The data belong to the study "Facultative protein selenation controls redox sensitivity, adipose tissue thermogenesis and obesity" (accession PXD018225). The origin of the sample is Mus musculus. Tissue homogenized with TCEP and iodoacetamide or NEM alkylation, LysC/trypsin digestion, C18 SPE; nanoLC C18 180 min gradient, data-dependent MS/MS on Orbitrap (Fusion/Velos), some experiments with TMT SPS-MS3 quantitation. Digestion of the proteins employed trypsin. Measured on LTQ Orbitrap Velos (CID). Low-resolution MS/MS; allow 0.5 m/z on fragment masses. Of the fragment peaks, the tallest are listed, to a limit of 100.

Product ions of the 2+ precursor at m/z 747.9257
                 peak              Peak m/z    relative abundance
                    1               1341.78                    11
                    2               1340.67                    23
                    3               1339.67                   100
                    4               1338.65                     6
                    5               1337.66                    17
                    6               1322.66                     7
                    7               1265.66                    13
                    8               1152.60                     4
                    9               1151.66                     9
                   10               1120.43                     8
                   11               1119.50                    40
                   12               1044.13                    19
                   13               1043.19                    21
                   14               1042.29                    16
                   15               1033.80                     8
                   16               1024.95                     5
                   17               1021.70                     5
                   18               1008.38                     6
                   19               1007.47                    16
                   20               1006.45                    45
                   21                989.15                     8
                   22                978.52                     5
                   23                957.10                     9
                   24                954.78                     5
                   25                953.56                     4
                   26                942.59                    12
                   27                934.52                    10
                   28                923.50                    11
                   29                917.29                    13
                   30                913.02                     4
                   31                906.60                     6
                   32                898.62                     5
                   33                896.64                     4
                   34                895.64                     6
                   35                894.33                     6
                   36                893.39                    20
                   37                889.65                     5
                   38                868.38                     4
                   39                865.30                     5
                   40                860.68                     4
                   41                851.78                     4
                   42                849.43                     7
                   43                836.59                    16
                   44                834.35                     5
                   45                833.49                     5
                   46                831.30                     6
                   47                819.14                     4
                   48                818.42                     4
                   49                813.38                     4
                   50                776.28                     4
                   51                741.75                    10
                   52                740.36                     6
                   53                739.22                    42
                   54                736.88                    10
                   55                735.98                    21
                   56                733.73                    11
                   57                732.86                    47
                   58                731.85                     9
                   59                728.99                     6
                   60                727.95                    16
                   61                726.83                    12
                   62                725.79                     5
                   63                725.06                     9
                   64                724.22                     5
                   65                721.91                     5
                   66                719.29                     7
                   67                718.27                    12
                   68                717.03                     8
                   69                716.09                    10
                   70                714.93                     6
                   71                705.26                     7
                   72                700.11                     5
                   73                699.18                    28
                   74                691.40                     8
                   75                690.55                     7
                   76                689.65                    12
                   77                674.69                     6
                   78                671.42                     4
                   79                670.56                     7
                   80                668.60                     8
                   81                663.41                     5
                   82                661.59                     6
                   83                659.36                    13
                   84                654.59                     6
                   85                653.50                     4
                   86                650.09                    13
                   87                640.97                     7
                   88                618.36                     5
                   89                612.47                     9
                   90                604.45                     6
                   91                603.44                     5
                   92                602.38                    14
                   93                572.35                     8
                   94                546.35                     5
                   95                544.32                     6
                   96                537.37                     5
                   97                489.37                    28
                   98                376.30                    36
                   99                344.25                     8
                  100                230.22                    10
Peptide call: (tmt)-NC(nem)SSFLIK(tmt)
Confidence: 0.98
PTMs: a TMT 6/10/11-plex tag on the N-terminus, N-ethylmaleimide on C2 and a TMT 6/10/11-plex tag on K8 | Calculated mass: 1493.8318 Da | Cleavages seen: 6 of 7 | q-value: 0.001 | Organism: Mus musculus
Peak identities: 344.25 (b1), 376.30 (y1), 489.37 (y2), 544.32 (a2), 572.35 (b2), 602.38 (y3), 603.44 (y3 13C), 659.36 (b3), 739.22 (prec-H2O 2+), 836.59 (y5), 893.39 (b5), 894.33 (b5 13C), 906.60 (y6-NH3), 923.50 (y6), 978.52 (a6), 1006.45 (b6), 1007.47 (b6 13C), 1119.50 (b7), 1120.43 (b7 13C), 1151.66 (y7), 1152.60 (y7 13C)